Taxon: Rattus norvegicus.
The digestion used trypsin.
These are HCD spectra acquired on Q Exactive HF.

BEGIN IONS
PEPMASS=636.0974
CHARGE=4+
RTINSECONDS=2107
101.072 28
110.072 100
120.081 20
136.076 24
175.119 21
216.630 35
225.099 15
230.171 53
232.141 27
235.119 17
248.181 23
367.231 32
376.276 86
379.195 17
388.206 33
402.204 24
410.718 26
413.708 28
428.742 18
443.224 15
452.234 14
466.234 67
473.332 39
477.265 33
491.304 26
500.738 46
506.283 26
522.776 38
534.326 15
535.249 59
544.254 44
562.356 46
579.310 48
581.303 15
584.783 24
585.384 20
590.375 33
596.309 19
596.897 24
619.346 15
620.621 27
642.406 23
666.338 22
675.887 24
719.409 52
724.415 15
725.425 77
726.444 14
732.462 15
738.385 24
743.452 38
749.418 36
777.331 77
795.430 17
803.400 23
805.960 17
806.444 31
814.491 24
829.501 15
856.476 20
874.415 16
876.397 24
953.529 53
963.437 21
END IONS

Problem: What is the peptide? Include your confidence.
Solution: [TMT6plex]-HPDSHQLFIGNLPHEVDK[TMT6plex]
Match confidence: almost certain

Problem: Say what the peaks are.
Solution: 110.072 = immonium H | 376.276 = y1 | 466.234 = b6^2 | 230.171 = cleaved tag | 953.529 = y6 | 719.409 = y4 | 579.310 = b3 | 522.776 = b7^2 | 749.418 = y11^2 | 590.375 = y3 | 477.265 = y6^2 | 367.231 = b1 | 101.072 = immonium Q | 491.304 = y2 | 402.204 = b5^2 | 738.385 = b11^2 | 675.887 = y10^2 | 803.400 = b5 | 666.338 = b4 | 856.476 = y5 | 120.081 = immonium F | 596.309 = b8^2 | 428.742 = y5^2 | 805.960 = y12^2 | 235.119 = internal-PH | 619.346 = y9^2 | 225.099 = internal-SH
Likely co-fragmented peptide: [TMT6plex]-EILGTAQSVGC[Carbamidomethyl]NVDGR [z=3] - 175.119 = y1 | 232.141 = y2 | 585.384 = b3 | 642.406 = b4 | 743.452 = b5 | 777.331 = y7 | 814.491 = b6 | 876.397 = y8 | 963.437 = y9